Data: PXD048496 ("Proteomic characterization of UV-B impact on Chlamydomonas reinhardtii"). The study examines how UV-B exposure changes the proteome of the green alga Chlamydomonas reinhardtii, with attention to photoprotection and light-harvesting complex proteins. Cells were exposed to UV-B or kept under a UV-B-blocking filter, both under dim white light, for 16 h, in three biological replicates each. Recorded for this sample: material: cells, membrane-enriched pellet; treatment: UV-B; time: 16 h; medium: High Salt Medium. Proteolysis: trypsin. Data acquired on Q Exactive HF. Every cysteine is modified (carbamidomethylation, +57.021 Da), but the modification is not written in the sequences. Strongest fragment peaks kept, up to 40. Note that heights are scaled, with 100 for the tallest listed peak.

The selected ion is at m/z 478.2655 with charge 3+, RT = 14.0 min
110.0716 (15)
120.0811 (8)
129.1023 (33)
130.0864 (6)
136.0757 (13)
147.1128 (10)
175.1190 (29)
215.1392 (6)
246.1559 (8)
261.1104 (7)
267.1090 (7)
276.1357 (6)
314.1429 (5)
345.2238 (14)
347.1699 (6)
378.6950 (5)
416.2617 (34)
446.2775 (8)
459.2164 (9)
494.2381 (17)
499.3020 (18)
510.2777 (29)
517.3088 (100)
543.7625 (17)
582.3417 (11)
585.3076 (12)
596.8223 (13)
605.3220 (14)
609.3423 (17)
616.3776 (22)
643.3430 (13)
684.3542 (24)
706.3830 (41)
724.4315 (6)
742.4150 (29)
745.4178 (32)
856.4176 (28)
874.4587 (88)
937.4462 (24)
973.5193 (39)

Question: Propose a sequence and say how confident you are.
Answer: LAM[Oxidation]KVEEVTAVAR
Confidence: firm

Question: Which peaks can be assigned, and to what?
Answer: y1 175.1190, y2 246.1559, int. M[Oxidation]K 276.1357, y3 345.2238, y4 416.2617, y5-H2O 499.3020, y5 517.3088, y6 616.3776, y7 745.4178, y8 874.4587

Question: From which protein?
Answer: V-SNARE coiled-coil homology domain-containing protein (CHLRE_04g214750v5, A0A2K3DTS0), residues 107 to 119.